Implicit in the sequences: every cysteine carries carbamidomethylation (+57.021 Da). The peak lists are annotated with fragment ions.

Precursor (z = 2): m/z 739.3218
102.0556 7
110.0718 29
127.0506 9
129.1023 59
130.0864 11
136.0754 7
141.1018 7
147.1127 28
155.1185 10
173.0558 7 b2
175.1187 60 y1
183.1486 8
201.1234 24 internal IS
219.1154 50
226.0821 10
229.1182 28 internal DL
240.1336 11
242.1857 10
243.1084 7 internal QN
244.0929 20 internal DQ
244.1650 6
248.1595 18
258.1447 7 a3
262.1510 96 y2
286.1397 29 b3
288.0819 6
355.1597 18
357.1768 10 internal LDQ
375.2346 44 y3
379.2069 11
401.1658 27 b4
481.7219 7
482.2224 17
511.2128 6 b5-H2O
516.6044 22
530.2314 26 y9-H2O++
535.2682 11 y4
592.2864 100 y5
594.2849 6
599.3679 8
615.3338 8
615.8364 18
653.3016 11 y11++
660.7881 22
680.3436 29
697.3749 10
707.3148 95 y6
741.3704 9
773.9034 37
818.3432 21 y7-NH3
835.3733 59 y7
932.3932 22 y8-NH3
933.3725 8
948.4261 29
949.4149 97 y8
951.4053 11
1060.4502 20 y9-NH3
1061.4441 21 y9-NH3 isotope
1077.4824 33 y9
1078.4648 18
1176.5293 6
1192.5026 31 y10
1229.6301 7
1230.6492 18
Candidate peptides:
1) GDLDQNQDGCISR - 0.99
Modifications: only the fixed ones
Elemental formula: C56H92N20O25S
Monoisotopic mass: 1476.6263 Da
Cleavages seen: 11 of 12
From protein: RAS guanyl-releasing protein 2 (RASGRP2, Q7LDG7)
Precursor neutral mass: 1476.629 Da
Order taken from the database: G1-D2

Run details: The sample was obtained from Homo sapiens. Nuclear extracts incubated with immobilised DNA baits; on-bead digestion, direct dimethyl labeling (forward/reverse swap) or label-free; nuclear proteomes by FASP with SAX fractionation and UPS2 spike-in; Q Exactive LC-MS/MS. Method used for fragmentation: HCD.